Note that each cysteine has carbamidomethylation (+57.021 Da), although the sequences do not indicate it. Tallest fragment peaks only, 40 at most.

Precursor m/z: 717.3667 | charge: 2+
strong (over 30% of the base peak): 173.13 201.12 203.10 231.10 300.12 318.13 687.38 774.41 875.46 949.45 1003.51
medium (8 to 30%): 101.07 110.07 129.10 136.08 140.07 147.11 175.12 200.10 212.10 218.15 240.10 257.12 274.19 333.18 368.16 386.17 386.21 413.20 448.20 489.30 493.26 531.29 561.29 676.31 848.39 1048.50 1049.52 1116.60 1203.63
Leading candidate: TESIQTSGVQEVR
How sure: 0.99
PTMs: none | Molecular formula: C58H100N18O24 | Calculated mass: 1432.7158 Da | Precursor error: +2.1 ppm | Backbone bonds with an ion: 9 of 12 | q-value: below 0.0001 | Residues whose order the peaks leave open: T1-E2, G8-V9, Q10-E11
Fragment matches: 875.46 y8, 300.12 b3-H2O, 1003.51 y9, 774.41 y7, 231.10 b2, 203.10 a2, 318.13 b3, 687.38 y6, 173.13 internal-SI-CO, 201.12 internal-SI, 175.12 y1, 101.07 Q immonium, 413.20 b4-H2O, 1203.63 y11, 531.29 y4, 493.26 y9-H2O++, 1116.60 y10, 274.19 y2

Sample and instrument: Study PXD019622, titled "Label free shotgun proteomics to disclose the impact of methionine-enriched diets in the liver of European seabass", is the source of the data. The sample under study is from Dicentrarchus labrax. Recorded for this sample: material: liver; time: 85 days of feeding. Peptides were generated by digestion with trypsin. Measured on Q Exactive.